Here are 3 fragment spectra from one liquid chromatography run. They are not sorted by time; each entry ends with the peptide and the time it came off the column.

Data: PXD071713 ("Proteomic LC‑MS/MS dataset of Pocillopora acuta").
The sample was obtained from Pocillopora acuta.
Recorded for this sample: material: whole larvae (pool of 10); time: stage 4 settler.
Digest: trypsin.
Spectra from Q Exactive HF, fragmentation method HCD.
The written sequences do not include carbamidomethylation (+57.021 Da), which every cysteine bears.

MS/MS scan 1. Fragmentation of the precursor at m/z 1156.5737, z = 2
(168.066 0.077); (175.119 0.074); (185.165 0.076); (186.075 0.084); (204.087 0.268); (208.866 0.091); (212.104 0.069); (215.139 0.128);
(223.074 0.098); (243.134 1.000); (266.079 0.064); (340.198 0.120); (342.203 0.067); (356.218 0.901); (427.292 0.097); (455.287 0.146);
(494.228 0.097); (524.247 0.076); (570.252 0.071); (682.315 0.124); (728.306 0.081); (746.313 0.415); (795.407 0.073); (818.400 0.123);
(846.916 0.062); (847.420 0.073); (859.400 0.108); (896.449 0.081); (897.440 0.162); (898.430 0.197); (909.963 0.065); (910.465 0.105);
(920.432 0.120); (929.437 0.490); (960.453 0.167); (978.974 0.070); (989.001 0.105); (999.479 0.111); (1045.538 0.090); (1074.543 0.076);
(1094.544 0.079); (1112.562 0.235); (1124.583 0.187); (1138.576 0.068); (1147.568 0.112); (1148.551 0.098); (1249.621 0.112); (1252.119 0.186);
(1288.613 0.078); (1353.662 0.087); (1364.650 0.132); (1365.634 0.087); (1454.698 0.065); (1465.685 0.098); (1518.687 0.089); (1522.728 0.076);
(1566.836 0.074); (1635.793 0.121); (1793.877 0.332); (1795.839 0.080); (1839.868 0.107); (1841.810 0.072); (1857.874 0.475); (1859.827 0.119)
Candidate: IEIVPNKDDNTLTIHDTGIGM[+15.9949]
ID confidence: confident
Peaks accounted for:
* 223.074 = y2+
* 494.228 = y5+
* 746.313 = y7+
* 859.400 = y8+
* 960.453 = y9+
* 1288.613 = y12+
* 1518.687 = y14+
* 1857.874 = y17+
* 929.437 = y17++
* 978.974 = y18++
* 243.134 = b2+
* 356.218 = b3+
* 455.287 = b4+
* 1138.576 = b10+
* 1566.836 = b14+
* 909.963 = b16++
* 989.001 = b18++
* 1045.538 = b19++
* 682.315 = y7-CH4SO+
* 728.306 = y7-H2O+
* 896.449 = y9-CH4SO+
* 1793.877 = y17-CH4SO+
* 1839.868 = y17-H2O+
* 897.440 = y17-CH4SO++
* 920.432 = y17-H2O++
* 215.139 = a2+
* 427.292 = a4+
* 1124.583 = p-CH4SO++
* 1147.568 = p-H2O++
* 212.104 = int(PN)
* 340.198 = int(PNK)
* 342.203 = int(EIV)
* 570.252 = int(PNKDD)
* 910.465 = b16++ isotope
RT (min): 31.2

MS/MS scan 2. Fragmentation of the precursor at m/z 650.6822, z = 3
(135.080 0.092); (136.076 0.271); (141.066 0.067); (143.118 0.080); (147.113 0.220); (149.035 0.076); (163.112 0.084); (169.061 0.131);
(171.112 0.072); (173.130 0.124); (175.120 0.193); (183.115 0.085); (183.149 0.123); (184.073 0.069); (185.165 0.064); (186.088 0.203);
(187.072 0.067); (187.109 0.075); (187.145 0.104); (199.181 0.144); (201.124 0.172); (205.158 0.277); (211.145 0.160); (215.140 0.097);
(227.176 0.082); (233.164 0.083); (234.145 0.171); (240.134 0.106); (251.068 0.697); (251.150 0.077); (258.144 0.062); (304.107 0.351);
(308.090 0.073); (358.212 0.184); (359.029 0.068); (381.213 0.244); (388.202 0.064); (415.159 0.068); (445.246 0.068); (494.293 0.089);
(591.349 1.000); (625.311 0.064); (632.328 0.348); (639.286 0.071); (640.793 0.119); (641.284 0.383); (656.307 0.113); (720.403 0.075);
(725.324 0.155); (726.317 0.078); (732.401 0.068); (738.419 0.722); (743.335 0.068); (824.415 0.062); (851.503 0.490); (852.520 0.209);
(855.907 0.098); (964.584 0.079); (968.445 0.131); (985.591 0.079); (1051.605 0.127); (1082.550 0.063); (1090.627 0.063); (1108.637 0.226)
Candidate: GQNDAGLSVGSLLFPLFSK
ID confidence: confident
Peaks accounted for:
* 147.113 = y1+
* 234.145 = y2+
* 381.213 = y3+
* 494.293 = y4+
* 591.349 = y5+
* 738.419 = y6+
* 851.503 = y7+
* 964.584 = y8+
* 1051.605 = y9+
* 1108.637 = y10+
* 186.088 = b2+
* 415.159 = b4+
* 656.307 = b7+
* 743.335 = b8+
* 720.403 = y6-H2O+
* 1090.627 = y10-H2O+
* 169.061 = b2-NH3+
* 639.286 = b7-NH3+
* 725.324 = b8-H2O+
* 726.317 = b8-NH3+
* 968.445 = b11-H2O+
* 143.118 = int(GL-CO)
* 171.112 = int(GL)
* 173.130 = int(LS-CO)
* 183.115 = int(LS-H2O)
* 183.149 = int(PL-CO)
* 187.072 = int(DA)
* 187.109 = int(SV)
* 199.181 = int(LL-CO)
* 201.124 = int(LS)
* 211.145 = int(PL)
* 227.176 = int(LL)
* 240.134 = int(GLS-H2O)
* 258.144 = int(GLS)
* 358.212 = int(LFP)
* 445.246 = int(PLFS)
RT (min): 56.7

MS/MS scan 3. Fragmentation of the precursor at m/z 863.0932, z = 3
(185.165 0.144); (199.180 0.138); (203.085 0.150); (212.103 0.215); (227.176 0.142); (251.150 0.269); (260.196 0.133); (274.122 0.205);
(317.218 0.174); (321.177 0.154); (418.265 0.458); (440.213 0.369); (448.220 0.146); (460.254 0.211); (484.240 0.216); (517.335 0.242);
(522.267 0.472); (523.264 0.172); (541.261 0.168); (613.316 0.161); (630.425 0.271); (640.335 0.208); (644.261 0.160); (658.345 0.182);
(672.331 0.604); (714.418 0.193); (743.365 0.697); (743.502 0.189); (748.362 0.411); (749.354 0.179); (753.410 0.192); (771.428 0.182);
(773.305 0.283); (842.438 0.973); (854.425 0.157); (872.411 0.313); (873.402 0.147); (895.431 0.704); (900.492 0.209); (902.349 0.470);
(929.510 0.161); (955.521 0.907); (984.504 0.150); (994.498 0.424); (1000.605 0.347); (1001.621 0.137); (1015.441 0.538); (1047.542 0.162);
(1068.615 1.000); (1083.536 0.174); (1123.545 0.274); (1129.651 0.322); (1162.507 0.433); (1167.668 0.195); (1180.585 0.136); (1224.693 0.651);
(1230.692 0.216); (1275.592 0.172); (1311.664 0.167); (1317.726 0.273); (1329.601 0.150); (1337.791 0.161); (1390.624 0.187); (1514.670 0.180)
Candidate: IHAEAPEFVEM[+15.9949]STEQEILVTGIK
ID confidence: probable
Peaks accounted for:
* 260.196 = y2+
* 317.218 = y3+
* 418.265 = y4+
* 517.335 = y5+
* 630.425 = y6+
* 743.502 = y7+
* 1000.605 = y9+
* 1129.651 = y10+
* 1230.692 = y11+
* 1317.726 = y12+
* 251.150 = b2+
* 522.267 = b5+
* 748.362 = b7+
* 895.431 = b8+
* 448.220 = b8++
* 994.498 = b9+
* 1123.545 = b10+
RT (min): 37.6